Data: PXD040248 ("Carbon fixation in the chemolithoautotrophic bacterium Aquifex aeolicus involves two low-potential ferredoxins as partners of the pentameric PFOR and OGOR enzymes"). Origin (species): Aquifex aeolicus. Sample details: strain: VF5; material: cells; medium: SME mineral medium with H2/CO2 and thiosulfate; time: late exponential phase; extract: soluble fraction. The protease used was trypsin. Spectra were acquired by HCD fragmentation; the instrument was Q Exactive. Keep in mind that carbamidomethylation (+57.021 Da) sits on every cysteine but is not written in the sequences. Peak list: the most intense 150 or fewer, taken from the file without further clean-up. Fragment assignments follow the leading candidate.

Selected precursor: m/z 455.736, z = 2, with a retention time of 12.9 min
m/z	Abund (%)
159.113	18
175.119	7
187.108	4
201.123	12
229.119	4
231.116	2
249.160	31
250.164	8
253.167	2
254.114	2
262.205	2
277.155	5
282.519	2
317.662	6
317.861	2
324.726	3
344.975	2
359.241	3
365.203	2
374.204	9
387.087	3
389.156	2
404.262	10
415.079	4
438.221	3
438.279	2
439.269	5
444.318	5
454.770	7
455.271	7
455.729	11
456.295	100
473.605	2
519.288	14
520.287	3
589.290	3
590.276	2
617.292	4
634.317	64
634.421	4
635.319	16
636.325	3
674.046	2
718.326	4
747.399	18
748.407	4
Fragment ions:
634.317	y(5)
317.662	y(5)++
747.399	y(6)
277.155	b(2)
374.204	b(3)
617.292	b(5)
365.203	y(6)-H2O++
249.160	a(2)
250.164	a(2) M+1
635.319	y(5) M+1
636.325	y(5) M+2
748.407	y(6) M+1
Proposed sequence: YLPQDFK (prob. 0.80)